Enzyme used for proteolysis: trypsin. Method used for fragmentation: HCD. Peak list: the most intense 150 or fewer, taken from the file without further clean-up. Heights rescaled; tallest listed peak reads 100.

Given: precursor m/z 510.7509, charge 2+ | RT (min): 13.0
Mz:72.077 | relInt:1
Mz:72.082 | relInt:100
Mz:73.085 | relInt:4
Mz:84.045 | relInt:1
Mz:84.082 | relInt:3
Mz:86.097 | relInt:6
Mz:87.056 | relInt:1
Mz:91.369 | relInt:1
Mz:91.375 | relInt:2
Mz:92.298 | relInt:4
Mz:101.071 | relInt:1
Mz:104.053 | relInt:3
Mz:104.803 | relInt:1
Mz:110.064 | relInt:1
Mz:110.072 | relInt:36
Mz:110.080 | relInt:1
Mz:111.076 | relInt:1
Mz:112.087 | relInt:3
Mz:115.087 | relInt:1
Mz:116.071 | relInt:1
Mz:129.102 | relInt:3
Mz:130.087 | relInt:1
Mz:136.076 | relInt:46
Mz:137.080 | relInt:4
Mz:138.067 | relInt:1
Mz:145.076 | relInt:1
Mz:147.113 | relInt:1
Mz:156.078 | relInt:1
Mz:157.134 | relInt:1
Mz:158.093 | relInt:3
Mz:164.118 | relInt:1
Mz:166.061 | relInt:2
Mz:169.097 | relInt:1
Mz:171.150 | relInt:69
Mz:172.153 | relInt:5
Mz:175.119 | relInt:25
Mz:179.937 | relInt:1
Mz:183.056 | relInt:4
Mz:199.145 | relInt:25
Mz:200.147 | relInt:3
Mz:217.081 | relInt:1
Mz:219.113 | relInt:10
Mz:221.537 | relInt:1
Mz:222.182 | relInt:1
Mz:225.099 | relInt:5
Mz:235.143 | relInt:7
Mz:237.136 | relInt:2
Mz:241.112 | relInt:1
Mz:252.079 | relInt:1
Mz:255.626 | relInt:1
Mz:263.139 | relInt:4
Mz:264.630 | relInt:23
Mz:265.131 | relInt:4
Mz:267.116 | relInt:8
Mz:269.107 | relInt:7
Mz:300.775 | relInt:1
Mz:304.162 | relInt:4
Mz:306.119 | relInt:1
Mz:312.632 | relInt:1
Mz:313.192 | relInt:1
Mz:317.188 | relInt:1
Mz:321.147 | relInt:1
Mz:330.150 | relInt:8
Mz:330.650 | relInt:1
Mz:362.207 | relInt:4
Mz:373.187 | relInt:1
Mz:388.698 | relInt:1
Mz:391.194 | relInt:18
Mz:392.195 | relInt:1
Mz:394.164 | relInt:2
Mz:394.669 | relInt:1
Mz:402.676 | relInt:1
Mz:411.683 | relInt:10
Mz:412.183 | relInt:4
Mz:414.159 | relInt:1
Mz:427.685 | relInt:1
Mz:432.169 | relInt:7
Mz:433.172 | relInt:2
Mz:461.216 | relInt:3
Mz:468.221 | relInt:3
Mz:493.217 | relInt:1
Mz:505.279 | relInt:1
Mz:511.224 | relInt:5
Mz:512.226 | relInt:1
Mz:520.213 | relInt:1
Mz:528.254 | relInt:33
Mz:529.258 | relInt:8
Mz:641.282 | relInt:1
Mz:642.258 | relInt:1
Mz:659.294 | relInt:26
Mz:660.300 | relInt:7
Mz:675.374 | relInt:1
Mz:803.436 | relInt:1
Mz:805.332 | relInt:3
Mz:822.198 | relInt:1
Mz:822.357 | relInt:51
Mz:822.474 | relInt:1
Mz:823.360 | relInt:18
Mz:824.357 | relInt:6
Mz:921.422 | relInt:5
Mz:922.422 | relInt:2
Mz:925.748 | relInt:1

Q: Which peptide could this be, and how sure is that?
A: VVYMHSER
ID confidence: 99%

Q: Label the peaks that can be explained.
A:
175.119  y(1)+
304.162  y(2)+
391.194  y(3)+
528.254  y(4)+
264.630  y(4)++
659.294  y(5)+
330.150  y(5)++
822.357  y(6)+
411.683  y(6)++
921.422  y(7)+
461.216  y(7)++
199.145  b(2)+
362.207  b(3)+
158.093  y(1)-NH3+
373.187  y(3)-H2O+
255.626  y(4)-H2O++
641.282  y(5)-H2O+
321.147  y(5)-H2O++
805.332  y(6)-NH3+
402.676  y(6)-H2O++
171.150  a(2)+
217.081  int. SE
225.099  int. HS
235.143  int. VY-CO
241.112  int. MH-CO
263.139  int. VY
269.107  int. MH
432.169  int. YMH
72.082  imm(V)
84.045  imm(E-H2O)
104.053  imm(M)
110.072  imm(H)
112.087  imm(R-NH3)
136.076  imm(Y)
73.085  imm(V) isotope
111.076  imm(H) isotope
137.080  imm(Y) isotope
172.153  a(2)+ isotope
200.147  b(2)+ isotope
265.131  y(4)++ isotope
330.650  y(5)++ isotope
392.195  y(3)+ isotope
412.183  y(6)++ isotope
433.172  int. YMH isotope
529.258  y(4)+ isotope
660.300  y(5)+ isotope
823.360  y(6)+ isotope
824.357  y(6)+ 2nd isotope
922.422  y(7)+ isotope

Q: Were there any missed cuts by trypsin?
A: Missed cleavages: none.

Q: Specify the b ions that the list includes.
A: b2 and b3.

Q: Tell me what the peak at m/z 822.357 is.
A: Peak at m/z 822.357, assigned y(6)+: the last 6 residues (YMHSER), charge 1+.